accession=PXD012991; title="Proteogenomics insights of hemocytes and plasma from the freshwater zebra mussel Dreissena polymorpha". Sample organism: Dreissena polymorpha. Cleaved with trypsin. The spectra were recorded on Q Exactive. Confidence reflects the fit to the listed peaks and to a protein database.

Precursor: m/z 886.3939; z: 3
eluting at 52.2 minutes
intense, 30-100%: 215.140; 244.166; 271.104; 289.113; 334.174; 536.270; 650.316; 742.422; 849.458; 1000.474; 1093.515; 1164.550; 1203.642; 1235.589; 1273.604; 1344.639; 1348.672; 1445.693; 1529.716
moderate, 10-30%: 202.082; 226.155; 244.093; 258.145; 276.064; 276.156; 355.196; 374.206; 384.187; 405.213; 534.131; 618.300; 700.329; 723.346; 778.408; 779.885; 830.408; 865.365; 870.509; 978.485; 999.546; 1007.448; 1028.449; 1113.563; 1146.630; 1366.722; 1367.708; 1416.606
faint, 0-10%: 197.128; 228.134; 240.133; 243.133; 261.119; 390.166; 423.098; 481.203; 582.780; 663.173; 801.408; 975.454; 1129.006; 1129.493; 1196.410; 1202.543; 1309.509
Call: SGGSLNEEM(ox)C(cam)DIIAADEAKNPYEK
Match confidence: 99%
Modified residues: oxidation on M9 and carbamidomethylation on C10
Share of listed intensity explained: 44%
Cleavages seen: 12 of 23
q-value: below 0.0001
From protein: EF-hand domain-containing protein (DPMN_034142, A0A9D4M6Z6)
Protein positions: 423-446
Protein's organism: Dreissena polymorpha
Stretches of unproven order: S1-G3, L5-D11, E17-A18, P21-Y22, E23-K24
Annotation:
276.156 → y2
536.270 → y4
650.316 → y5
778.408 → y6
978.485 → y8
1093.515 → y9
1164.550 → y10
582.780 → y10++
1235.589 → y11
618.300 → y11++
1348.672 → y12
202.082 → b3
289.113 → b4
1196.410 → b11
1309.509 → b12
258.145 → y2-H2O
779.885 → y14-H2O++
271.104 → b4-H2O
384.187 → b5-H2O
261.119 → a4
228.134 → LN internal
244.093 → NE internal
276.064 → C(cam)D internal
390.166 → PYE internal
423.098 → M(ox)C(cam)D internal
Likely interfering peptide: GIYAYGFEKPSAIQAR (2+, m/z 885.96): b3 334.174, b4 405.213, y7 742.422, y8 870.509, y10 1146.630, y11 1203.642